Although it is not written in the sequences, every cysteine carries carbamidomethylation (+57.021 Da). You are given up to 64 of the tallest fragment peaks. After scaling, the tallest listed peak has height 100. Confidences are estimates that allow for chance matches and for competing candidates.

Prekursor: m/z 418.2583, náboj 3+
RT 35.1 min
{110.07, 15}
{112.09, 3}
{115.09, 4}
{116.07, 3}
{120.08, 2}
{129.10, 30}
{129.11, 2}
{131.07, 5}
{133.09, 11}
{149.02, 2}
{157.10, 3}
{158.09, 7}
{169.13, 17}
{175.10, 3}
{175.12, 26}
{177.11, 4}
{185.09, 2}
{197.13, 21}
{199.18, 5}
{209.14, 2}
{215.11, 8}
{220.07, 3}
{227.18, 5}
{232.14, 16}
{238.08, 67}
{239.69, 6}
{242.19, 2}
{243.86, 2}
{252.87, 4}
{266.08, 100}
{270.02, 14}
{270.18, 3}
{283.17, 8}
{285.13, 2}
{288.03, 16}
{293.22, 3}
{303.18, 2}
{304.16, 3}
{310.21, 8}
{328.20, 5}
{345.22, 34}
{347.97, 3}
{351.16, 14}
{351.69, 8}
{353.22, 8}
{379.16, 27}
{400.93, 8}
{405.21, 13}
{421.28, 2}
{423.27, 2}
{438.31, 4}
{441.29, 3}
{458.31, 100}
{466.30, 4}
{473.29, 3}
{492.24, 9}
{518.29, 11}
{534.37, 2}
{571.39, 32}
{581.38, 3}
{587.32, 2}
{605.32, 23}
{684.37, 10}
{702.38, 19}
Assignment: LKPVLPSLTER
Probability: 99%
Modifications: none
Chemical formula: C57H101N15O16
Theoretical neutral mass: 1251.7551 Da
Precursor mass error: -1.6 ppm
Share of listed intensity explained: 18%
Cleavages seen: 8 of 10
Neutral mass: 1251.753 Da
Order not fixed by the main ion series: L1-K2, P3-V4
Ions assigned:
- 112.09: immonium R-NH3
- 129.11: immonium R
- 158.09: y1-NH3
- 175.12: y1
- 242.19: b2
- 304.16: y2
- 351.69: y6 2+
- 405.21: y3
- 421.28: b4-NH3
- 438.31: b4
- 466.30: b9-H2O 2+
- 518.29: y4
- 534.37: b5-NH3
- 587.32: y5-H2O
- 605.32: y5
- 684.37: y6-H2O
- 702.38: y6

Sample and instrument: Protease used: trypsin. MS2 spectra: HCD, acquired on Q Exactive.